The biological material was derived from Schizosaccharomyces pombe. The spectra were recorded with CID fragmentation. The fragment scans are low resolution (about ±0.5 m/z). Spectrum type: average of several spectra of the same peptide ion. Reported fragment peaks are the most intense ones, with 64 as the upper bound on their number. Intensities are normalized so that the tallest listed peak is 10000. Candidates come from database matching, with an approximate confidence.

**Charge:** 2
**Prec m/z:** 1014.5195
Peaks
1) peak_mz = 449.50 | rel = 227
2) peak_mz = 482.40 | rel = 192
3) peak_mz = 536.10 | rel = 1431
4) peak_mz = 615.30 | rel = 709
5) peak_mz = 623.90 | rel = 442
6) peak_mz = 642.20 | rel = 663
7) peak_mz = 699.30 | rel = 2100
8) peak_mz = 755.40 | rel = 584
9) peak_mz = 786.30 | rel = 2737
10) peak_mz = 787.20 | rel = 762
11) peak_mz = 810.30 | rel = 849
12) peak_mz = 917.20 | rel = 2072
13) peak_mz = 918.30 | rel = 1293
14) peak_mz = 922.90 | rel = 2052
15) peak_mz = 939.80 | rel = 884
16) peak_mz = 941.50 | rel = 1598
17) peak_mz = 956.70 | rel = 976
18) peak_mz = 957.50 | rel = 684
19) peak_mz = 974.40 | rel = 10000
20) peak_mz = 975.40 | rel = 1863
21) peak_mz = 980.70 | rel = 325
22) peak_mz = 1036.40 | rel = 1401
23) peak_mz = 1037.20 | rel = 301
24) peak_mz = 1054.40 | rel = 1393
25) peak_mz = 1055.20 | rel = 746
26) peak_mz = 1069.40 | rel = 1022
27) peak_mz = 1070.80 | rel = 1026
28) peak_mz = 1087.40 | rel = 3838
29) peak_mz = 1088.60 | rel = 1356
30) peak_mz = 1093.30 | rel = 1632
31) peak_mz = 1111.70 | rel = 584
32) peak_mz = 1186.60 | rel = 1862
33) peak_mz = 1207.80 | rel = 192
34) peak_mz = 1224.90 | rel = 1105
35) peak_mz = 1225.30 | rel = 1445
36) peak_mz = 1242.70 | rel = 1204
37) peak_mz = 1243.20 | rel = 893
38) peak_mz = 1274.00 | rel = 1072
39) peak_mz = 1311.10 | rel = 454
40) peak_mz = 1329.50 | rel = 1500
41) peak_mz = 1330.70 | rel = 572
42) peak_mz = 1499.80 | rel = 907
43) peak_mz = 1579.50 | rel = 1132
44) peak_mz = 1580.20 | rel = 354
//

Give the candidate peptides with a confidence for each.
TQLADILSVLGMSYSNTSK - confident

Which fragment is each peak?
974.40: y9
1087.40: y10
786.30: y7
699.30: y6
917.20: y8
975.40: y9 M+1
1186.60: y11
941.50: b9
1329.50: b13
536.10: y5
1036.40: b10-H2O
1054.40: b10
1088.60: y10 M+1
918.30: y8 M+1
1242.70: b12
1069.40: y10-H2O
1499.80: y14
787.20: y7 M+1
642.20: b6
755.40: b7
1111.70: b11
1330.70: b13 M+1

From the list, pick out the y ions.
y5, y6, y7, y8, y9, y10, y11 and y14.

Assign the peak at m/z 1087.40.
The peak at m/z 1087.40 is y10: the last 10 residues (LGMSYSNTSK), charge 1+.

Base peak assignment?
The ion y9 gives the peak at m/z 974.40; it corresponds to the last 9 residues (GMSYSNTSK), charge 1+.

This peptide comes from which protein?
26S proteasome regulatory subunit rpn1 (rpn1, P87048), residues 121 to 139.